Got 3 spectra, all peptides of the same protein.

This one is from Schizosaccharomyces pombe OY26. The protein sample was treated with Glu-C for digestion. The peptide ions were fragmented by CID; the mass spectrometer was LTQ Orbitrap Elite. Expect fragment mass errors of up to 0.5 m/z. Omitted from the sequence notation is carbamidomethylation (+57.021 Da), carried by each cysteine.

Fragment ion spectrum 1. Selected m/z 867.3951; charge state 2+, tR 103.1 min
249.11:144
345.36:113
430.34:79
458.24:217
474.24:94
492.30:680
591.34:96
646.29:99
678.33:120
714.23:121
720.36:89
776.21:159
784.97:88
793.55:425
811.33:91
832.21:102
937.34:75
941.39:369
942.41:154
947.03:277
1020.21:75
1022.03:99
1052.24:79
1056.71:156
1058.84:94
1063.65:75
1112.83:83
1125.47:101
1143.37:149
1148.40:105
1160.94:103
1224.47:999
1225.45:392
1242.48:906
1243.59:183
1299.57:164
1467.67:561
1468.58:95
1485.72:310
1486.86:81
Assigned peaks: 249.11 y2, 430.34 a4, 458.24 b4, 474.24 y5-H2O, 492.30 y5, 591.34 y6, 678.33 y7, 714.23 b6, 793.55 y8, 941.39 b8, 942.41 b8 13C, 1020.21 y10, 1125.47 b10-H2O, 1143.37 b10, 1148.40 y11, 1224.47 b11-H2O, 1225.45 b11-H2O 13C, 1242.48 b11, 1243.59 b11 13C, 1299.57 b12, 1467.67 b14-H2O, 1468.58 b14-H2O 13C, 1485.72 b14, 1486.86 b14 13C
First choice: [Acetyl]-SDNVQQQVDSVGSVTE
Match confidence: firm

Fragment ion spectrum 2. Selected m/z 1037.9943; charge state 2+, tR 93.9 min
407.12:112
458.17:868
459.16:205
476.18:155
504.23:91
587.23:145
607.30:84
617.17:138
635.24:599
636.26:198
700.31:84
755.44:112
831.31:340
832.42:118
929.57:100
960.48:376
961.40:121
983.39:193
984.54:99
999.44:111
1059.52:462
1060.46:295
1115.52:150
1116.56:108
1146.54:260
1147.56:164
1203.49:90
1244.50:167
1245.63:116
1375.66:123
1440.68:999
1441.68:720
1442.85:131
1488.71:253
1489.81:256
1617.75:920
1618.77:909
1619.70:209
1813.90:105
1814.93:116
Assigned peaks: 407.12 b3, 458.17 y4, 459.16 y4 13C, 504.23 b4-H2O, 587.23 y5, 607.30 a5, 617.17 b5-H2O, 635.24 b5, 636.26 b5 13C, 700.31 y6, 831.31 b7, 832.42 b7 13C, 929.57 y9, 960.48 b8, 961.40 b8 13C, 999.44 y10-NH3, 1059.52 b9, 1060.46 b9 13C, 1115.52 y11, 1116.56 y11 13C, 1146.54 b10, 1147.56 b10 13C, 1203.49 b11, 1244.50 y12, 1245.63 y12 13C, 1375.66 b13, 1440.68 y14, 1441.68 y14 13C, 1488.71 b14, 1489.81 b14 13C, 1617.75 b15, 1618.77 b15 13C, 1813.90 b17, 1814.93 b17 13C
First choice: KYDDIPVEVSGGDIEPVNE
Match confidence: firm

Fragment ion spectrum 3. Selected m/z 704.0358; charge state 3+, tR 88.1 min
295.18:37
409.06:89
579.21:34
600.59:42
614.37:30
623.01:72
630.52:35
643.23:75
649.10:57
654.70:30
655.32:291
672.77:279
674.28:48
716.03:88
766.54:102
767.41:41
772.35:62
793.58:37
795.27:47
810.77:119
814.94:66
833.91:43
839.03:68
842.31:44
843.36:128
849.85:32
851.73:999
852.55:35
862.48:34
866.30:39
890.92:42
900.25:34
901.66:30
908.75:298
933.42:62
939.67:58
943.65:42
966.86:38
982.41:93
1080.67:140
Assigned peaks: 295.18 y2, 409.06 y3, 579.21 y5, 623.01 b12^2+, 655.32 b6-H2O or b19^3+, 672.77 b13^2+, 716.03 b14^2+, 766.54 b15^2+, 772.35 b7, 843.36 b8, 851.73 b17^2+, 866.30 y8, 908.75 b18^2+, 982.41 b19^2+
First choice: RQLFGAVADGTKVSTGINFE
Match confidence: firm

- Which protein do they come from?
  ATP-dependent RNA helicase ded1 (ded1, O13370).

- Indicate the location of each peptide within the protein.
  SDNVQQQVDSVGSVTE (2-17), RQLFGAVADGTKVSTGINFE (132-151), KYDDIPVEVSGGDIEPVNE (152-170).

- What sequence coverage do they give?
  9%, that is 55 of 636 residues.